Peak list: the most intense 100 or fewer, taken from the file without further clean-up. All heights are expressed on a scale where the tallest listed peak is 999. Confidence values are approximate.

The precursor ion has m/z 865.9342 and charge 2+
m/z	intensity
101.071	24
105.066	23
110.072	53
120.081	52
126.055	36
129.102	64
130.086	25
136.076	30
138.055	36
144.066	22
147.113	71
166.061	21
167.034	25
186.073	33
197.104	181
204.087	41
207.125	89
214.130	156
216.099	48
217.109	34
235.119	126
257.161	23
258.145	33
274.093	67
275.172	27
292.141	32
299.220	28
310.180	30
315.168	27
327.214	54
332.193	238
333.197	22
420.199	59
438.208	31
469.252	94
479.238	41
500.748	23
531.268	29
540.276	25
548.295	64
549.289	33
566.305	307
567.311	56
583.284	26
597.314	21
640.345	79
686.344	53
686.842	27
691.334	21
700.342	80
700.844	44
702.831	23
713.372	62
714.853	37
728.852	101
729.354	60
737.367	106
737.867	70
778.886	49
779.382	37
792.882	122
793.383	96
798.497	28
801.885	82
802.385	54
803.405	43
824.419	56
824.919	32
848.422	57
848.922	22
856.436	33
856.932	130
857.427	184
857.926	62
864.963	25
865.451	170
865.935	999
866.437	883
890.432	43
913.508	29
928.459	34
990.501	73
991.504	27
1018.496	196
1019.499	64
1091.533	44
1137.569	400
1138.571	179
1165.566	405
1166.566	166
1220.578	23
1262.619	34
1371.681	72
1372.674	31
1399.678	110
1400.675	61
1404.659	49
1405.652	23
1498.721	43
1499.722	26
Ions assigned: nothing assigned
Top hit: unknown
Observed mass: 1729.854 Da

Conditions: This sample is of Homo sapiens origin. Experimental condition: material: sperm; extract: acid-extracted protamines, gel bands of protamine 1 and 2. Peptides were generated by digestion with trypsin. Acquired on Orbitrap Fusion Lumos.